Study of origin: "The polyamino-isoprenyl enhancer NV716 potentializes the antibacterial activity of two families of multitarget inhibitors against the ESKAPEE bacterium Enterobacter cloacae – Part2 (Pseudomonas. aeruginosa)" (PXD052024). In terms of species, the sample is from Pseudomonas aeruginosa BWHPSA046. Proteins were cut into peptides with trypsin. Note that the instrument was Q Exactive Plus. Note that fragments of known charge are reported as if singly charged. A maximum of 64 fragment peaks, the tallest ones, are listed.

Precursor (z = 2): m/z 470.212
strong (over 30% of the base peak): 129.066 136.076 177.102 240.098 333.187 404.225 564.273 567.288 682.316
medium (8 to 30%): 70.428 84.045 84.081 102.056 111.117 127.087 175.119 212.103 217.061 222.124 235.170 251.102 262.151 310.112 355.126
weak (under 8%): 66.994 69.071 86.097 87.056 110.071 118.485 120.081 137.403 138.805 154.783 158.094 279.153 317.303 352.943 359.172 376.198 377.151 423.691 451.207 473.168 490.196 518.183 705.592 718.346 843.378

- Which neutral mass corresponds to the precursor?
  Taking the proton mass 1.00728 off the m/z and then multiplying by 2 gives 938.409 Da.

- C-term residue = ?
  R, that is, arginine.

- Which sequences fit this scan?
  EQDYAASR (confidence 0.99)

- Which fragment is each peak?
  84.045 immonium E-H2O, 102.056 a1, 136.076 immonium Y, 158.094 y1-NH3, 175.119 y1, 240.098 b2-H2O, 262.151 y2, 333.187 y3, 355.126 b3-H2O, 404.225 y4, 518.183 b4-H2O, 567.288 y5, 682.316 y6